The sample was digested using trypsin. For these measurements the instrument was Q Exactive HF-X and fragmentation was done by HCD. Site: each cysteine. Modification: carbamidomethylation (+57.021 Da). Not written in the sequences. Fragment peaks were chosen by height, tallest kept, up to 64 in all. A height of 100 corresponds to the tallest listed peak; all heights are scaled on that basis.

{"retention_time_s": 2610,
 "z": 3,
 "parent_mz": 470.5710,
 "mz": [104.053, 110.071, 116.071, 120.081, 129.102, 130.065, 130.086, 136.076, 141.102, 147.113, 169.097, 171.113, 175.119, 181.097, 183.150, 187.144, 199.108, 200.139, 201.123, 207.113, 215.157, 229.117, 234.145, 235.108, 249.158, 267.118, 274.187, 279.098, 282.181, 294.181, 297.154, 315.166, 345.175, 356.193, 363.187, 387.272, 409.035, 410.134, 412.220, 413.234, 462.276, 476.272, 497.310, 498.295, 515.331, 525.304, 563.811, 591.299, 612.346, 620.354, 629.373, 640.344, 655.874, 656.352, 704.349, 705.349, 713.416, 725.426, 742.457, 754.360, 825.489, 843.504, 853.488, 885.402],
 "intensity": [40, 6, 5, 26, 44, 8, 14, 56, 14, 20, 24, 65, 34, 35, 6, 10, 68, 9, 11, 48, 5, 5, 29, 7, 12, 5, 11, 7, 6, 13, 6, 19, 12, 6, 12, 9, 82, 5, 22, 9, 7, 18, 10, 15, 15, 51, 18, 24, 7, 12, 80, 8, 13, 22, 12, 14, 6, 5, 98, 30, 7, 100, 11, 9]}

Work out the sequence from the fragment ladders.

The neutral mass is 1408.691 Da for the 3+ precursor at m/z 470.5710.

y series from the C-terminal end, starting value H2O + H+ (19.018):
y1 147.113: +128.095 = K
y2 234.145: +87.032 = S
y3 363.187: +129.042 = E
y4 476.272: +113.085 = L/I
y5 591.299: +115.027 = D
y6 754.360: +163.061 = Y
y7 885.402: +131.042 = M
Final y -> MH+: 524.30 = a gap of unknown composition

For the b series, read from the N-terminus and start from a proton (1.007):
b? 315.166: +314.159 = a gap (could be K + W, in either order)
b? 412.220: +97.054 = P
b? 525.304: +113.084 = L/I

What the steps support is [314.159 Da]PLMYDLESK; they leave the rest open. L is written for L/I.

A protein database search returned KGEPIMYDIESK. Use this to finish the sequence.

314.159: KGE, 314.159 by calculation
Total: 1408.691 Da calculated, 1408.691 Da from the precursor.

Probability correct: 99%
Fragment assignments: 104.053 immonium M, 129.102 y1-H2O, 130.086 y1-NH3, 136.076 immonium Y, 147.113 y1, 169.097 b2-NH3, 234.145 y2, 297.154 b3-H2O, 315.166 b3, 345.175 y3-H2O, 363.187 y3, 412.220 b4, 476.272 y4, 497.310 a5, 525.304 b5, 591.299 y5, 705.349 precursor^2, 754.360 y6, 885.402 y7